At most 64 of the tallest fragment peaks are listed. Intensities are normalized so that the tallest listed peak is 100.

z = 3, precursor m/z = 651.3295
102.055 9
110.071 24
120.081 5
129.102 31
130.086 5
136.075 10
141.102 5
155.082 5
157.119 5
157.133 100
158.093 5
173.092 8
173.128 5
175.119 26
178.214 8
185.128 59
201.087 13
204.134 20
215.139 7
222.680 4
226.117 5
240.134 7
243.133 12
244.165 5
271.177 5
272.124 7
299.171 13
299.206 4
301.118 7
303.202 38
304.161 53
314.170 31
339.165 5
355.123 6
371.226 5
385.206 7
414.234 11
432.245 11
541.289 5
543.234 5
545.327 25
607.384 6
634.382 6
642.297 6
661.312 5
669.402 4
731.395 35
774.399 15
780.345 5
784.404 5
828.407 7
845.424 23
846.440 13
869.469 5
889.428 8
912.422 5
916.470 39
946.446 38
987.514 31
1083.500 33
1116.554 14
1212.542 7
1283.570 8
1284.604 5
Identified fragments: 175.119 -> y1, 304.161 -> y2, 661.312 -> y5, 774.399 -> y6, 889.428 -> y7, 946.446 -> y8, 1083.500 -> y9, 1212.542 -> y10, 1283.570 -> y11, 642.297 -> y11²⁺, 371.226 -> b3, 669.402 -> b6, 869.469 -> b8, 158.093 -> y1-NH3, 240.134 -> b2-H2O, 299.171 -> int. INA, 314.170 -> int. LAE, 385.206 -> int. ALAE, 102.055 -> E immonium, 110.071 -> H immonium
Ranking:
#1 KEINALAEHGDLELDER [0.99]
Mods: none; Molecular formula: C82H134N24O31; Monoisotopic mass: 1950.9647 Da; Precursor mass error: +1.0 ppm; Share of listed intensity explained: 33%; Bonds covered: 10 of 16; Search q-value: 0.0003; Residues whose order the peaks leave open: K1-I3, N4-L6, E13-D15

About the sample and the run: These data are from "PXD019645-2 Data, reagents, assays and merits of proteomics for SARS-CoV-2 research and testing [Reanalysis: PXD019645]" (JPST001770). Enzyme used for proteolysis: trypsin. Note that the instrument was Orbitrap Fusion Lumos.